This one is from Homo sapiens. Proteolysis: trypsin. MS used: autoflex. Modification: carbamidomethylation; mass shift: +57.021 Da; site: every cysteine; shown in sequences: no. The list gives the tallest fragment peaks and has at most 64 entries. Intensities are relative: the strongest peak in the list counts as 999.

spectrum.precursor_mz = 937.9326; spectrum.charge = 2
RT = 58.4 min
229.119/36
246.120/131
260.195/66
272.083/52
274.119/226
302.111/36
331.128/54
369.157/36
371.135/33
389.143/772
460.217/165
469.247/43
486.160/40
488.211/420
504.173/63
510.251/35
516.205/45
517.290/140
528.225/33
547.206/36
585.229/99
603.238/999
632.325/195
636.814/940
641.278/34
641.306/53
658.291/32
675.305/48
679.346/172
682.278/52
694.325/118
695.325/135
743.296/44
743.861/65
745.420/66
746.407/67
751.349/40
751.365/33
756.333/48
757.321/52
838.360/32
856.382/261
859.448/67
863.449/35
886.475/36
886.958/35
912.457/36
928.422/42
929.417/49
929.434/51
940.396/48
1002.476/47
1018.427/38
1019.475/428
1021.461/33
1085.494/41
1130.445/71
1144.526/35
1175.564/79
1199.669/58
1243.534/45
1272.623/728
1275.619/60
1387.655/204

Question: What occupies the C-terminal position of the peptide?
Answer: The residue is lysine (K).

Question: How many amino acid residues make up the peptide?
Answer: Number of residues: 16.

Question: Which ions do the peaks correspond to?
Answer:
  260.195 y2 +LK
  517.290 y4 +EQ
  632.325 y5 +D
  745.420 y6 +L
  859.448 y7 +N
  1019.475 y8 +C
  510.251 y8^2+
  1175.564 y10 +GV
  1272.623 y11 +P
  636.814 y11^2+
  1387.655 y12 +D
  694.325 y12^2+
  743.861 y13^2+ +V
  274.119 b2 +SW
  389.143 b3 +D
  488.211 b4 +V
  603.238 b5 +D
  757.321 b7 +PG
  856.382 b8 +V
  1130.445 b10 +CN
  1243.534 b11 +L
  371.135 b3-H2O
  585.229 b5-H2O
  682.278 b6-H2O
  838.360 b8-H2O
  246.120 a2
  460.217 a4
  929.417 p-NH3^2+
  229.119 LD internal
  302.111 WD internal
  516.205 WDVD internal
  528.225 PGVCN internal
  641.306 PGVCNL internal

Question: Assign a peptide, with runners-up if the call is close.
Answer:
* SWDVDPGVCNLDEQLK (0.99)